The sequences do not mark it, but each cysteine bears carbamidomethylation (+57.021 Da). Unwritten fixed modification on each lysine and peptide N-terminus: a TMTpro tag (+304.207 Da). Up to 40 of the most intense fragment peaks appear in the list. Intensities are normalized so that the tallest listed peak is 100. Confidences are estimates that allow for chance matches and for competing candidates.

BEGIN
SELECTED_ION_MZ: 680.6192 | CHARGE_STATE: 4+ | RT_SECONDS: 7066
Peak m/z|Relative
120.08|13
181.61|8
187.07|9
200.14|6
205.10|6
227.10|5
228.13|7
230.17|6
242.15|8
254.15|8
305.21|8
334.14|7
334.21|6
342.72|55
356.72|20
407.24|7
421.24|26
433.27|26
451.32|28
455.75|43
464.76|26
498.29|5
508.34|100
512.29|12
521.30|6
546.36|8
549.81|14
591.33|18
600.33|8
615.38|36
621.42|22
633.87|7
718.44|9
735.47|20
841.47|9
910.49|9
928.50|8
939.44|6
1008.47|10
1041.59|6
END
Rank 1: QLS[Phospho]PESLGTLQFGELNLGK (prob. 0.99)
Formula: C106[13C]14H198N25[15N]4O39P | Calculated monoisotopic mass: 2718.4490 Da | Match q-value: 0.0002 | Protein: Microtubule-associated protein 1A (MAP1A, P78559) | Measured neutral mass: 2718.448 Da
Fragment annotation:
y2	508.34
b3-H3PO4	615.38
y1	451.32
b1	433.27
y3	621.42
y4	735.47
F immonium	120.08
b6-H2O	1008.47
y4-NH3	718.44
int. GE	187.07
b5-H3PO4	841.47
whole tag	305.21
b2	546.36
int. LQ	242.15
b6-H3PO4	928.50
int. FGE	334.14
int. LN	228.13
int. LN-CO	200.14
b5	939.44
b7-H3PO4	1041.59
int. FG	205.10
int. PE	227.10

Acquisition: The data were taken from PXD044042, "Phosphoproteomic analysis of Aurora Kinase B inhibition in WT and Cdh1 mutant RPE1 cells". Sampled organism(s): Homo sapiens. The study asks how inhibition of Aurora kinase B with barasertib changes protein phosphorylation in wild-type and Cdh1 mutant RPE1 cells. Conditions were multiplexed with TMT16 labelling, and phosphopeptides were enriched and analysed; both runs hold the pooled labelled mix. Recorded for this sample: strain: RPE1; material: cells; tmt mix: wild type and Cdh1 mutant, barasertib and untreated. Proteolysis was carried out with trypsin. MS instrument: Orbitrap Eclipse | fragmentation: HCD.